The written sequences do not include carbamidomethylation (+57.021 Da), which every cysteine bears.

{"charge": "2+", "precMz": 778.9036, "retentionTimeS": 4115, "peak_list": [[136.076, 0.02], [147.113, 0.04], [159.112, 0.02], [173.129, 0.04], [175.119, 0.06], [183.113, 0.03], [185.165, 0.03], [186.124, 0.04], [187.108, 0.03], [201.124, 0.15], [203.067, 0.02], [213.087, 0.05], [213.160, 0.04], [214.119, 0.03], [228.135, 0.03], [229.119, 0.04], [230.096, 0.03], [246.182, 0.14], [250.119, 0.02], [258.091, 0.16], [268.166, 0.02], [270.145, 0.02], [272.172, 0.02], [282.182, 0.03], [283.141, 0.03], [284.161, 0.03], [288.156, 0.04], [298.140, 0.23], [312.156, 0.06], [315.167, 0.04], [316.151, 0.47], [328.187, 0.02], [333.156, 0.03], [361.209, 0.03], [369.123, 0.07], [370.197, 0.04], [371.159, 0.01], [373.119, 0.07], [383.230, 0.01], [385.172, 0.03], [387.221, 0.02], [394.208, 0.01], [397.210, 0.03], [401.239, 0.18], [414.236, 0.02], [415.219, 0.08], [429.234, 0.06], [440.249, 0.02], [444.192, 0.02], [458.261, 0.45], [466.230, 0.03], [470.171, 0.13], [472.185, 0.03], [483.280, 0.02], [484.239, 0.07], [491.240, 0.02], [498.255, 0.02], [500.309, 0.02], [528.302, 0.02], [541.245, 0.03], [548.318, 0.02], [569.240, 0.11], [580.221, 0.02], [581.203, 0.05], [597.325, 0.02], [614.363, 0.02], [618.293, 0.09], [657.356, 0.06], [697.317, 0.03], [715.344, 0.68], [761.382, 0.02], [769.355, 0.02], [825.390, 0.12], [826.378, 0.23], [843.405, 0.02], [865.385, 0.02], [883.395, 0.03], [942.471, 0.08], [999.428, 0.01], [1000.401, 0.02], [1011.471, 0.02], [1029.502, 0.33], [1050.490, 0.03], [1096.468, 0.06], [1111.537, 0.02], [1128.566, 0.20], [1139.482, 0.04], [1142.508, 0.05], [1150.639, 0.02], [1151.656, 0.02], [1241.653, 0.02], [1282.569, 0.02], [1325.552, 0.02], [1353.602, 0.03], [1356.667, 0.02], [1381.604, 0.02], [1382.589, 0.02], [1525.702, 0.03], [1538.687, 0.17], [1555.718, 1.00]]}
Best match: LSDIVSVQPCPDVK
Confidence: very strong
Formula: C67H113N17O23S
Error: +0.7 ppm
Explained intensity: 64%
Backbone bonds with an ion: 12 of 13
Observed mass: 1555.793 Da
Fragment annotation: [(147.113, "y1"), (159.112, "VS-CO internal"), (173.129, "a2"), (183.113, "b2-H2O"), (185.165, "IV-CO internal"), (187.108, "VS internal"), (201.124, "b2"), (203.067, "SD internal"), (213.087, "PD internal"), (213.160, "IV internal"), (228.135, "VQ internal"), (229.119, "DI internal"), (230.096, "PC-CO internal"), (246.182, "y2"), (258.091, "PC internal"), (288.156, "a3"), (298.140, "b3-H2O"), (312.156, "PDV internal"), (315.167, "SVQ internal"), (316.151, "b3"), (328.187, "DIV internal"), (361.209, "y3"), (373.119, "CPD internal"), (401.239, "a4"), (414.236, "VSVQ internal"), (415.219, "SDIV internal"), (429.234, "b4"), (440.249, "y4-H2O"), (458.261, "y4"), (470.171, "PCPD internal"), (472.185, "CPDV internal"), (500.309, "a5"), (528.302, "b5"), (569.240, "PCPDV internal"), (597.325, "b6-H2O"), (618.293, "y5"), (715.344, "y6"), (825.390, "y7-H2O"), (826.378, "y7-NH3"), (843.405, "y7"), (942.471, "y8"), (1029.502, "y9"), (1111.537, "y10-NH3"), (1128.566, "y10"), (1241.653, "y11")]

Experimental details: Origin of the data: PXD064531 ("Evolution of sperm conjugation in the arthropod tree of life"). Sample details: organism: Cuerna striata; material: spermatostyles (pooled from several males); extract: SDS-PAGE gel slice, in-gel tryptic digest; fraction: gel slice 2. Protein cleavage by trypsin. What were the spectra measured on? Orbitrap Fusion Lumos.